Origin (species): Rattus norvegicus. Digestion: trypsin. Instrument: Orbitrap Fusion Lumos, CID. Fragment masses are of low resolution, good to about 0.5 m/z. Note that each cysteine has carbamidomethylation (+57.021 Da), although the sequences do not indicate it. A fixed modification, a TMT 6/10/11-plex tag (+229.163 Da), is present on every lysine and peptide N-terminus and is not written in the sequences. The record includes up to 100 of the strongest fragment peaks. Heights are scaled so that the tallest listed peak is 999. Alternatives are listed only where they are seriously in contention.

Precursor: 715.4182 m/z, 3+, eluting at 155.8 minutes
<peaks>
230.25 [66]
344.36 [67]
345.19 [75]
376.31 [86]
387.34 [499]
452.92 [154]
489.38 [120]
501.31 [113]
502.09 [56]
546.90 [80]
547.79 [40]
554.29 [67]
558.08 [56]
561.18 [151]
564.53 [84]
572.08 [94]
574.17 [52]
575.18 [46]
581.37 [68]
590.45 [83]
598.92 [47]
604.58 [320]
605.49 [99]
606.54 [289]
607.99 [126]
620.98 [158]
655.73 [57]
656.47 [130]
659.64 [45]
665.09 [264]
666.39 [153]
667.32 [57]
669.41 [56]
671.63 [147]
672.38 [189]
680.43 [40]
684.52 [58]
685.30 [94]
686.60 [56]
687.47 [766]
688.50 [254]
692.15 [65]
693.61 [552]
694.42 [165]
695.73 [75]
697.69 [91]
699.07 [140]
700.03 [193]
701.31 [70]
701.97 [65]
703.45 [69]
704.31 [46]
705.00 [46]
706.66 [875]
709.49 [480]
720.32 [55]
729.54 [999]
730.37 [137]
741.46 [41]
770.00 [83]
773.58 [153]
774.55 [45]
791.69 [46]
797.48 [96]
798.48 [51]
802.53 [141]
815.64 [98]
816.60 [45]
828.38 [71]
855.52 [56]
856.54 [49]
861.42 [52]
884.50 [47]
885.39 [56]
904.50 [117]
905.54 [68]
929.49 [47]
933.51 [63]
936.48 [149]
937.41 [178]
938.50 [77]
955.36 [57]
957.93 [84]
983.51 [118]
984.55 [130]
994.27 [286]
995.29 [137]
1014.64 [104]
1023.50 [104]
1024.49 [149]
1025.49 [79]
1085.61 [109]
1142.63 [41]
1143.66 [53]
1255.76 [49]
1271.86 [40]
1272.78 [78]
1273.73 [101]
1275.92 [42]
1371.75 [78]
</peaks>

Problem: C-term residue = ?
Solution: It is lysine (K).

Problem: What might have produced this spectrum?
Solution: AKDMPPLMDPTLK [confident, 99%]

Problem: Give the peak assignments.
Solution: 729.54 b9^2, 687.47 y4, 387.34 b3^2, 709.49 p-18^3, 606.54 b7^2, 688.50 y4 13C, 672.38 b8^2, 620.98 y9^2, 452.92 b4^2, 773.58 b3, 802.53 y5, 984.55 b5-17, 489.38 y2, 904.50 b4, 501.31 b5^2, 376.31 y1, 590.45 y3, 1371.75 y10, 828.38 b11^2, 905.54 b4 13C, 933.51 y6, 669.41 y4-18, 686.60 y10^2, 1143.66 y8, 774.55 b3 13C

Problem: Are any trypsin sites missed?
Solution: It contains 1, located after K2.